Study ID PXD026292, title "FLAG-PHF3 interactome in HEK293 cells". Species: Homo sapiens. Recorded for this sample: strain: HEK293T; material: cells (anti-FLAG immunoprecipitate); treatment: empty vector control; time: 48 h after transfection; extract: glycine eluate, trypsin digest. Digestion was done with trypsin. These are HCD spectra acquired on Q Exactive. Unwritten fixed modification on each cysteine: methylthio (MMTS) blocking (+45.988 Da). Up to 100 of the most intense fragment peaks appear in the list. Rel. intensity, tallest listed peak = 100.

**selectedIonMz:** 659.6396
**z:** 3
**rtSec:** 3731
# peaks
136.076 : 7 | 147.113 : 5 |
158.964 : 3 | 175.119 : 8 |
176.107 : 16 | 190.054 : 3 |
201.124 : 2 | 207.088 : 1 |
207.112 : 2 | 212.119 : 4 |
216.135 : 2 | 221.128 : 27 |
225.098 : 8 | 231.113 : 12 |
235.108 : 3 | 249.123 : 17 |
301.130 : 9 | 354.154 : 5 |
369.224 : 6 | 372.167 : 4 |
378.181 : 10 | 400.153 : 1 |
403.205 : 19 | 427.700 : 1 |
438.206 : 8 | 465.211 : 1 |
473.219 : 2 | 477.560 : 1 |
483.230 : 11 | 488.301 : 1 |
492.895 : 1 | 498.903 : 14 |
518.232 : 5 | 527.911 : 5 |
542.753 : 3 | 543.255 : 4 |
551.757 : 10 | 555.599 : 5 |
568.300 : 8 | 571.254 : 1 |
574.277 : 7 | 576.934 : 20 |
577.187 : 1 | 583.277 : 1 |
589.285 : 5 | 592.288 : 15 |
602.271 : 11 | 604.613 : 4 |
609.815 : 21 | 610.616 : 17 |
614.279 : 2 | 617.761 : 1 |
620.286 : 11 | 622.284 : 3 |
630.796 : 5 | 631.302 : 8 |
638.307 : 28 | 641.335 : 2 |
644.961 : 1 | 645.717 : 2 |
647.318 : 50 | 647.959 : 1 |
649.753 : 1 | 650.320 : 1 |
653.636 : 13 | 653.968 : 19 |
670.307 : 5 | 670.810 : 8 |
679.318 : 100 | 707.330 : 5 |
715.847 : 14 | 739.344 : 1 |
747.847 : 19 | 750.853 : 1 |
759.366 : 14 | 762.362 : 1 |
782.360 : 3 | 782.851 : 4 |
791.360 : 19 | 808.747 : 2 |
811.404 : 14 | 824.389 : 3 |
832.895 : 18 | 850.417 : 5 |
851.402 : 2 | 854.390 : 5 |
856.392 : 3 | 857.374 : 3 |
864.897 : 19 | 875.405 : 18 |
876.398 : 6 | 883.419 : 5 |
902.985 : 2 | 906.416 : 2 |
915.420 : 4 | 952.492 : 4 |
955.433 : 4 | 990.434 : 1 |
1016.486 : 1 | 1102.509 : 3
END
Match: FTFSHPNRDPM(+15.99)IDNNR - 90%; alternatively FTFSHPNRDP(+15.99)MIDNNR - 10%
These differ only in where the modification sits.
Modified residues: oxidation on M11; Elemental formula: C84H125N27O27S; Calculated mass: 1975.8959 Da; Error: +0.5 ppm; Backbone bonds with an ion: 11 of 15; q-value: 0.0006; Source protein: Protein arginine N-methyltransferase 5 (PRMT5, O14744); Position in protein: 519-534; Taxon: Homo sapiens; Order not shown by the fragments: N7-R8, P10-I12
Fragment annotation (first sequence): y1 = 175.119 | int SH-H2O = 207.088 | int FS-CO = 207.112 | a2 = 221.128 | int SH = 225.098 | b2-H2O = 231.113 | int FS = 235.108 | b2 = 249.123 | int FSH-H2O = 354.154 | int FSH = 372.167 | b3-H2O = 378.181 | y3 = 403.205 | y7^2+ = 438.206 | b4-H2O = 465.211 | int PNRD = 483.230 | y4 = 518.232 | y13^3+ = 527.911 | b9-H2O^2+ = 542.753 | b9-H2O^2+ iso1 = 543.255 | b9^2+ = 551.757 | y14^3+ = 576.934 | a5 = 592.288 | b5-H2O = 602.271 | y15^3+ = 610.616 | b5 = 620.286 | y10-NH3^2+ = 622.284 | y10^2+ = 630.796 | prec-CH4SO^3+ = 638.307 | y11-CH4SO^2+ = 647.318 | prec-H2O^3+ = 653.636 | prec-NH3^3+ = 653.968 | y11-H2O^2+ = 670.307 | y11-NH3^2+ = 670.810 | y11^2+ = 679.318 | y12-CH4SO^2+ = 715.847 | y12^2+ = 747.847 | y13-CH4SO^2+ = 759.366 | y13-H2O^2+ = 782.360 | y13-NH3^2+ = 782.851 | y13^2+ = 791.360 | y7-CH4SO = 811.404 | y14-CH4SO^2+ = 832.895 | y14-NH3^2+ = 856.392 | y14^2+ = 864.897 | y7 = 875.405 | y15-CH4SO^2+ = 883.419 | y15-H2O^2+ = 906.416 | y15^2+ = 915.420 | y8 = 990.434 | b9 = 1102.509